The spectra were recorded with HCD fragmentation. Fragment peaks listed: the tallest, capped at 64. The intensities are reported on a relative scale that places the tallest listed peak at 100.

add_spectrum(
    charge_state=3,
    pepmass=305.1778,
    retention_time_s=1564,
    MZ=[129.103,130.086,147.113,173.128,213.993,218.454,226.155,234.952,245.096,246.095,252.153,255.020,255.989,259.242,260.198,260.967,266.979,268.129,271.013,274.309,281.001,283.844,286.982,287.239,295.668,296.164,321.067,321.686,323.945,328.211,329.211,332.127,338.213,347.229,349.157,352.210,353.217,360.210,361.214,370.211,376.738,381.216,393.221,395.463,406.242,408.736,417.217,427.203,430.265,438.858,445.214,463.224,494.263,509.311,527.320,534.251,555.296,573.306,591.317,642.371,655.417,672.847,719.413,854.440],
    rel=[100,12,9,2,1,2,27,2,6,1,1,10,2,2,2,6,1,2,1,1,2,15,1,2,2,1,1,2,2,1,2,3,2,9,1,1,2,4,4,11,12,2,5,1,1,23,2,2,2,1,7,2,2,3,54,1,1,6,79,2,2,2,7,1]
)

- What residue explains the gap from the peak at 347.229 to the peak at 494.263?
  Gap: 147.034 | Match: methionine (M) with oxidation | Residue mass: 147.035

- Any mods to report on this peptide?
  Yes: oxidation on M5.

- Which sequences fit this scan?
  PPKPM(+15.99)SLK (confident)

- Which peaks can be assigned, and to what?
  129.103 is y1-18, 130.086 is y1-17, 147.113 is y1, 260.198 is y2, 283.844 is prec-64^3+, 296.164 is y5^2+, 328.211 is y6-64^2+, 332.127 is internal-PM(+15.99)S, 347.229 is y3, 360.210 is y6^2+, 376.738 is y7-64^2+, 408.736 is y7^2+, 430.265 is y4-64, 445.214 is internal-PM(+15.99)SL, 494.263 is y4, 527.320 is y5-64, 573.306 is y5-18, 591.317 is y5, 655.417 is y6-64, 719.413 is y6

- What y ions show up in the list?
  y1, y2, y3, y4, y5, y6 and y7.

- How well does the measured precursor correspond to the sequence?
  By calculation the m/z is 305.1774, which means an error of +1.4 ppm.

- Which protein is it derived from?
  T-complex protein 10A homolog 1 (TCP10L, Q8TDR4), residues 164 to 171.

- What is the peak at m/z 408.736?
  m/z 408.736: y7^2+, the last 7 residues (PKPMSLK), charge 2+.